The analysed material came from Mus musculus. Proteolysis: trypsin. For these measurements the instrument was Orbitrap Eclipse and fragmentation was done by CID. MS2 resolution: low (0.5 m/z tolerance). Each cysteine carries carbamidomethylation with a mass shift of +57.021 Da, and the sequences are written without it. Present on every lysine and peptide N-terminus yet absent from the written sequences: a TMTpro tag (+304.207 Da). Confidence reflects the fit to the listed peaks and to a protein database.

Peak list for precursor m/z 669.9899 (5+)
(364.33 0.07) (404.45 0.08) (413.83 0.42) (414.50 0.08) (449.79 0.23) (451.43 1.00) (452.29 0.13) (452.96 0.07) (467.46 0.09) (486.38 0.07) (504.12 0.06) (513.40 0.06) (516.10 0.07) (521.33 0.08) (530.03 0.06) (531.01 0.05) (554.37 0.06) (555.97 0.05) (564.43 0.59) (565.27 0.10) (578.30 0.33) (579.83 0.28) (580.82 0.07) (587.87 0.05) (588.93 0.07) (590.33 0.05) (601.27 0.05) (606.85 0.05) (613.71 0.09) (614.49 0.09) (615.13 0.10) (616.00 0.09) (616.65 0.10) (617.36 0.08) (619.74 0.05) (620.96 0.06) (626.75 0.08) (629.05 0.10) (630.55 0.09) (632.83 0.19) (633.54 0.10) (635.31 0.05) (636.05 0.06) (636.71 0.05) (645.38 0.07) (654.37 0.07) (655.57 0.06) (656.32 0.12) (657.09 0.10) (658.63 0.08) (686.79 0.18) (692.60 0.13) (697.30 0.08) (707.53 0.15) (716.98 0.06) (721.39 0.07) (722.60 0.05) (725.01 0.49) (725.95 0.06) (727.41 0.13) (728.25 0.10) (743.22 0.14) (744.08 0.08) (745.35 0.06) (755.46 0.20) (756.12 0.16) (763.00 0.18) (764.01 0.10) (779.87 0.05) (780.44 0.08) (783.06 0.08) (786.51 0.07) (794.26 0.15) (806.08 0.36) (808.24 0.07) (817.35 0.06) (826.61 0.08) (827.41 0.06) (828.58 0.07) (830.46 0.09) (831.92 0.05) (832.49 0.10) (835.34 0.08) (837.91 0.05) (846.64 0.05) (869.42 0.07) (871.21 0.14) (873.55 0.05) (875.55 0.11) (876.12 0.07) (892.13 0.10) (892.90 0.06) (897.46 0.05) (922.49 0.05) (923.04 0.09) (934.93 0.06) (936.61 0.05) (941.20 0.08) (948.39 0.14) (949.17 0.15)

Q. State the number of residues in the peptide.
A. It has 26 residues.

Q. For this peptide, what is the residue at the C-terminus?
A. That is lysine (K).

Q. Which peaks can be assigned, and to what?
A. 451.43 [y1 +K] | 564.43 [y2 +L] | 727.41 [b4] | 826.61 [b5 +V] | 413.83 [b5++] | 892.13 [b14++] | 948.39 [b15++ or y6] | 452.29 [y1 isotope] | 565.27 [y2 isotope]

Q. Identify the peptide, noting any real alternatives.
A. VPILVAQEGDSLQQLNDSSVIISALK - confident, 99%

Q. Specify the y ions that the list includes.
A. y1 and y2.

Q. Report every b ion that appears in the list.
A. b4, b5 and b14.

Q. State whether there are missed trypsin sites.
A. No.